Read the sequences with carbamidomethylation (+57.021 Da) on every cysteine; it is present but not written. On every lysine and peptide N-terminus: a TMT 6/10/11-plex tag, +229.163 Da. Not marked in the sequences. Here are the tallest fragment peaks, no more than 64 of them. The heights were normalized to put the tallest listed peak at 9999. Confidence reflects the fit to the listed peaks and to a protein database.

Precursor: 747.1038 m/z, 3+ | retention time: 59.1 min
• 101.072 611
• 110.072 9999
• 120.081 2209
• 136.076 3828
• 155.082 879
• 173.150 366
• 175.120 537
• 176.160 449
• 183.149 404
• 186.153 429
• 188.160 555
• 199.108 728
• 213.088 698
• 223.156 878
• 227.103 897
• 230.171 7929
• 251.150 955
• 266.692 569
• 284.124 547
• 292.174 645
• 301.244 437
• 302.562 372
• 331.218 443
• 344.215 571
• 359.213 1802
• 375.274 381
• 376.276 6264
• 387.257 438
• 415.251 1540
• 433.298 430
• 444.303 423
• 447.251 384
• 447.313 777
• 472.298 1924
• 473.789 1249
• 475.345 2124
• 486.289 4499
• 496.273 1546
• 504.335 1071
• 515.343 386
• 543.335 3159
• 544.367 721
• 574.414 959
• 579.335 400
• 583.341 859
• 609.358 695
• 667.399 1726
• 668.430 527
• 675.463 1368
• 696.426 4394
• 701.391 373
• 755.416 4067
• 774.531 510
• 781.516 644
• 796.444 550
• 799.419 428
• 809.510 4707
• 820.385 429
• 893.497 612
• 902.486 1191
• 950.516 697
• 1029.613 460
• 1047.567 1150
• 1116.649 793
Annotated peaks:
mz,ion
376.276,y1 +K
475.345,y2 +V
574.414,y3 +V
675.463,y4 +T
774.531,y5 +V
344.215,b1 +N
415.251,b2 +A
486.289,b3 +A
583.341,b4 +P
696.426,b5 +I
809.510,b6 +L
473.789,b7 2+ +H
1029.613,y8-CH4SO
1116.649,y9-CH4SO
387.257,a2
668.430,a5
781.516,a6
223.156,int(LH-CO)
251.150,int(LH)
110.072,imm(H)
230.171,tag ion
Match: NAAPILHLSGM[+15.9949]DVTVVK
P(correct): 99%
Other candidates: none
PTMs: oxidation on M11
Formula: C94[13C]8H173N23[15N]2O28S
Explained intensity: 56%
Bond coverage: 12 of 16
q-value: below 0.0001
Protein's organism: Mus musculus
Neutral mass: 2238.290 Da

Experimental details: The specimen is from Mus musculus. Conditions of this sample: material: skeletal muscle. For digestion, trypsin was used. Which instrument? Q Exactive HF.